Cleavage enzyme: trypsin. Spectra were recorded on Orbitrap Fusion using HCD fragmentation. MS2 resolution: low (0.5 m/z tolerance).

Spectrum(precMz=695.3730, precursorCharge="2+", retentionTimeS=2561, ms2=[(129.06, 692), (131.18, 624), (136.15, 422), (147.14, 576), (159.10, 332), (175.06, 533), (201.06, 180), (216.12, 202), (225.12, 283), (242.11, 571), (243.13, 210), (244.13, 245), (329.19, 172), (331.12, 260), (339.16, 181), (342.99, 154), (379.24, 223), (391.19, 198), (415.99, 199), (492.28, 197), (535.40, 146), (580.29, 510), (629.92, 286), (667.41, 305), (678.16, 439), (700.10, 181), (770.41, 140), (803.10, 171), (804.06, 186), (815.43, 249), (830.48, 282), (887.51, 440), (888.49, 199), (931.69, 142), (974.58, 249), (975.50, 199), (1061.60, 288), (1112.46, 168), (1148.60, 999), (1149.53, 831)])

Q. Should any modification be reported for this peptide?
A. No, none.

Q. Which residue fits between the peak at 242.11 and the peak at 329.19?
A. Delta = 87.08; match: serine (S) (residue mass 87.03).

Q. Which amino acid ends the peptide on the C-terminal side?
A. Lysine (K)

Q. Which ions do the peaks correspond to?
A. y1+ = 147.14, y3+ = 379.24, y4+ = 492.28, y7+ = 830.48, y7++ = 415.99, y8+ = 887.51, y9+ = 974.58, y10+ = 1061.60, y11+ = 1148.60, b2+ = 242.11, b3+ = 329.19, b8+ = 770.41, y1-H2O+ = 129.06, y12-H2O++ = 629.92, b2-NH3+ = 225.12, y8+ iso1 = 888.49, y11+ iso1 = 1149.53

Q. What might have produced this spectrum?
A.
1) IQSSSGPLQITMK	0.99

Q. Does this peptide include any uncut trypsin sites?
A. None present.

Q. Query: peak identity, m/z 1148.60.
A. Ion: y11+. m/z: 1148.60. Corresponds to the last 11 residues (SSSGPLQITMK), charge 1+.

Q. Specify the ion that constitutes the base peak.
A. Ion: y11+. m/z: 1148.60. Corresponds to the last 11 residues (SSSGPLQITMK), charge 1+.

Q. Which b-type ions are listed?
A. b2, b3 and b8.